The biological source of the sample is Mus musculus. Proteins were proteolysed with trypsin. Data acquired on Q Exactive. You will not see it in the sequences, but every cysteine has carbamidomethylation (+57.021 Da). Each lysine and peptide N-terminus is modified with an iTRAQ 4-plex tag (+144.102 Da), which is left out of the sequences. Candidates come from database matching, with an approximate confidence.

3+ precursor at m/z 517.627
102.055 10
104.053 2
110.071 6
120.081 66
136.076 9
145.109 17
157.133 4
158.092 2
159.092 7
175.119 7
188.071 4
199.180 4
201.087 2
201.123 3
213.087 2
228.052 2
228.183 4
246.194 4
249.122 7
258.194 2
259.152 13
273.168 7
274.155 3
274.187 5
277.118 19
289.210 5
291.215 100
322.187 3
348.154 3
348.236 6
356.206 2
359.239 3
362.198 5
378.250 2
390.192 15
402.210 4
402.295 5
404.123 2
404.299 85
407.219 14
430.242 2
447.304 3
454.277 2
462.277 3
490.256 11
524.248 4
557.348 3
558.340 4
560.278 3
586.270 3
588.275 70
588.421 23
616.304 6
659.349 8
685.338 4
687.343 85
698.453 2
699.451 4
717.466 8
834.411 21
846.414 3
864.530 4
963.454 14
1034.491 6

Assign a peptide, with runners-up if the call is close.
QEDAVFEAILK [99%]

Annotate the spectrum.
- imm. E, 102.055
- imm. F, 120.081
- tag ion, 145.109
- internal EA, 201.087
- internal FE-CO, 249.122
- b1, 273.168
- y1-NH3, 274.187
- internal FE, 277.118
- y1, 291.215
- internal FEA, 348.154
- y5++, 359.239
- b2, 402.210
- y2, 404.299
- a4, 560.278
- b4, 588.275
- y4, 588.421
- a5, 659.349
- b5, 687.343
- y5-H2O, 699.451
- y5, 717.466
- b6, 834.411
- y6, 864.530
- b7, 963.454
- b8, 1034.491